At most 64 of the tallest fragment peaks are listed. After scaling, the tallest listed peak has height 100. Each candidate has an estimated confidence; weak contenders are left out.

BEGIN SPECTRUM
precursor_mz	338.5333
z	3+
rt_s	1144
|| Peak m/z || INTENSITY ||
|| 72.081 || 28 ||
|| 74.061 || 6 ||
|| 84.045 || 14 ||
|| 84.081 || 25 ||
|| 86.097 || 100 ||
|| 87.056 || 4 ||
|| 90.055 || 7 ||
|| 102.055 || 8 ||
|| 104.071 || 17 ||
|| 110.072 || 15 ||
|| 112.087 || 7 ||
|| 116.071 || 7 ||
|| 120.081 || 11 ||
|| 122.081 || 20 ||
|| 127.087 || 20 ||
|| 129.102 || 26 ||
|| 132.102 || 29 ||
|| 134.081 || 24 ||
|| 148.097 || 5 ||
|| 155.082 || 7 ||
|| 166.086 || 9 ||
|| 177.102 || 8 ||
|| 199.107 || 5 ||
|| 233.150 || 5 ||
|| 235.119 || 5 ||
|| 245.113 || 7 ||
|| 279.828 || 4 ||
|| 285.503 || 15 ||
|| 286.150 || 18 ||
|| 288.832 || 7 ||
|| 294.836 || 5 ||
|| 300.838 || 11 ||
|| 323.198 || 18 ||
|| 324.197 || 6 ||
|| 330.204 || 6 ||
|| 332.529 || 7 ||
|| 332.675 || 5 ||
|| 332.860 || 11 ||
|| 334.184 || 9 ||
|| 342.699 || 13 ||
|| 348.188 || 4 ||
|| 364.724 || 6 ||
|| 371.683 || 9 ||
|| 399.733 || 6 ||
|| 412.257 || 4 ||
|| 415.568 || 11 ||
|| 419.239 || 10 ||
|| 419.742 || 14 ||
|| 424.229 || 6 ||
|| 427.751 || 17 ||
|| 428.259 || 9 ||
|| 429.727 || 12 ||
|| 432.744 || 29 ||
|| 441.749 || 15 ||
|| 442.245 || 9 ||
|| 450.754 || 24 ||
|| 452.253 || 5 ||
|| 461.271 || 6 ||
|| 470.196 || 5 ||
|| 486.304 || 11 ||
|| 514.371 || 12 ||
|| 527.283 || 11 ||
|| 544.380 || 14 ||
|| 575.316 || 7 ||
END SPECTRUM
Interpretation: RENKRPTL [high]
Modifications: none | Molecular formula: C42H76N16O13 | Calculated monoisotopic mass: 1012.5778 Da | Error: +0.3 ppm | Protein's organism: Homo sapiens | Observed mass: 1012.578 Da | Residues the ladder does not order: R1-E2, N3-K4
Fragment matches:
Imm-L/I: 86.097
y1: 132.102
b7-H2O^2: 432.744
Imm-K-NH3: 84.081
b2: 286.150
b7^2: 441.749
Imm-E-H2O: 84.045
b5^2: 342.699
y4: 486.304
precursor-NH3^3: 332.860
b5-NH3^2: 334.184
Imm-E: 102.055
Imm-R-NH3: 112.087
precursor-H2O^3: 332.529
Imm-T: 74.061
y6^2: 364.724
y3: 330.204
y2: 233.150
Imm-N: 87.056

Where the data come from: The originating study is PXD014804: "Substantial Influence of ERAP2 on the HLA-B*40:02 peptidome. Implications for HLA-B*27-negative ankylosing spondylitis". The specimen is from Homo sapiens. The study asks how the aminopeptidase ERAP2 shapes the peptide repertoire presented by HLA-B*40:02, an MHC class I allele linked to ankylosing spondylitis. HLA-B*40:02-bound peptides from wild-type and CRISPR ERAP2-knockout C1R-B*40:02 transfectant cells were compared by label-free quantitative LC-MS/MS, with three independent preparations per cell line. Conditions of this sample: strain: HMy2.C1R transfected with HLA-B*40:02; material: B lymphoblastoid cells; extract: HLA class I-bound peptides (W6/32 immunoaffinity, acid elution). Protease: none. MS/MS on Q Exactive, fragmentation by HCD.